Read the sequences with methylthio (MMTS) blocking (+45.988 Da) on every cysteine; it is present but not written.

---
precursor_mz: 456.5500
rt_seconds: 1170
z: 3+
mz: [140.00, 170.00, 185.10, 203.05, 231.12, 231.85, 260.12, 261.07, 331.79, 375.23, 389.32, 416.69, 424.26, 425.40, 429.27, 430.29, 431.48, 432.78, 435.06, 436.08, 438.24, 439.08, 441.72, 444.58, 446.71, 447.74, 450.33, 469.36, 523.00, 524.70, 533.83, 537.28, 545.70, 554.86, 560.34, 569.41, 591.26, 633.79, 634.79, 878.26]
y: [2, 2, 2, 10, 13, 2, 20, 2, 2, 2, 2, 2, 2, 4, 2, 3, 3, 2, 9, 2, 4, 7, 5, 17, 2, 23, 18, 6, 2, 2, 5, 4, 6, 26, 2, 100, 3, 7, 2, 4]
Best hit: TEAEM(ox)KASEDLK
How sure: 0.99
Modified residues: oxidation on M5; Molecular formula: C55H94N14O24S; Theoretical neutral mass: 1366.6286 Da; Precursor mass error: -0.3 ppm; Explained intensity: 61%; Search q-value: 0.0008; Observed mass: 1366.628 Da; Order not shown by the fragments: M5-K6, S8-E9, L11-K12
Explained peaks: 260.12 y2 +LK; 375.23 y3 +D; 591.26 y5 +SE; 331.79 y6²⁺ +A; 469.36 y8²⁺ +M(ox)K; 533.83 y9²⁺ +E; 569.41 y10²⁺ +A; 633.79 y11²⁺ +E; 231.12 b2 +TE; 554.86 b10²⁺; 524.70 y9-H2O²⁺; 545.70 b10-H2O²⁺; 203.05 a2

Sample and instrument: Species listed for the study: Caenorhabditis elegans and Homo sapiens. Experimental condition: material: whole worms; genotype: HA::PAQR-2 (endogenous tag); extract: anti-HA immunoprecipitate; method: Orbitrap Fusion, CID ion trap. The protease used was trypsin. The fragmentation method was CID. MS2 resolution: low (0.5 m/z tolerance).